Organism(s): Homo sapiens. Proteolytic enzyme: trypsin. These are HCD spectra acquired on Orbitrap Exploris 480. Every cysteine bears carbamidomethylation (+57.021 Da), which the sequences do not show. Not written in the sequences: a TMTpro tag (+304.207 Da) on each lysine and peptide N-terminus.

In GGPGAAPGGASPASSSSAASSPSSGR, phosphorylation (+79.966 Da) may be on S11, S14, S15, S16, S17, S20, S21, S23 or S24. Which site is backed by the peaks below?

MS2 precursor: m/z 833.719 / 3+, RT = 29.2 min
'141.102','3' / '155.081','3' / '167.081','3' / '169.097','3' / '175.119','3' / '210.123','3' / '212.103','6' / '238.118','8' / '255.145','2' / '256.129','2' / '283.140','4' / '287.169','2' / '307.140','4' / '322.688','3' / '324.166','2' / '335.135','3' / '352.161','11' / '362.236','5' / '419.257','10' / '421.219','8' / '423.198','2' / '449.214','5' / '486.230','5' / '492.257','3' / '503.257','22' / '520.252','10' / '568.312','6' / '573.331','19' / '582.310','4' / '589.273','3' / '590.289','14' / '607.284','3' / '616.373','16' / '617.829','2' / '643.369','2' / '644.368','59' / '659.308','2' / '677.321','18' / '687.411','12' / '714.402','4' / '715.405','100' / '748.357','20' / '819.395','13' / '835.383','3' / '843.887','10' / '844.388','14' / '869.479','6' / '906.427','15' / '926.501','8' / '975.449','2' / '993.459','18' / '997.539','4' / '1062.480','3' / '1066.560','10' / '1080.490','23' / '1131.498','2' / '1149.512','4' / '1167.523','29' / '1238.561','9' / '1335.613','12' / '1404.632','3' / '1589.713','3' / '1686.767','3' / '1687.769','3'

Site = S11; peptide = GGPGAAPGGAS(ph)PASSSSAASSPSSGR. Ion(s) y13 at 1167.523, y14 at 1238.561 and y15 at 1335.613: match for S11, no match for S14. A fit to y12 at 1080.490, y13 at 1167.523 and y15 at 1335.613 is obtained with S11 and not with S15. y11 at 993.459, y12 at 1080.490 and y13 at 1167.523 can be matched with the modification on S11, but not with it on S16.

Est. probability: 99%
Identified fragments:
141.102  int(AP-CO)
155.081  int(GP)
169.097  int(AP)
175.119  y1
212.103  int(GPG)
238.118  int(PAS-H2O)
256.129  int(PAS)
283.140  int(GPGA)
362.236  b1
419.257  b2
486.230  y5-NH3
503.257  y5
573.331  b4
590.289  y6
616.373  a5
644.368  b5
659.308  y7-H2O
677.321  y7
687.411  a6
715.405  b6
748.357  y8
819.395  y9
843.887  y20-H3PO4 2+
844.388  y20-H3PO4 2+ isotope
869.479  b8
906.427  y10
926.501  b9
975.449  y11-H2O
993.459  y11
997.539  b10
1062.480  y12-H2O
1066.560  b11-H3PO4
1080.490  y12
1149.512  y13-H2O
1167.523  y13
1238.561  y14
1335.613  y15
1404.632  y16-H3PO4
1589.713  y19-H3PO4
1686.767  y20-H3PO4
1687.769  y20-H3PO4 isotope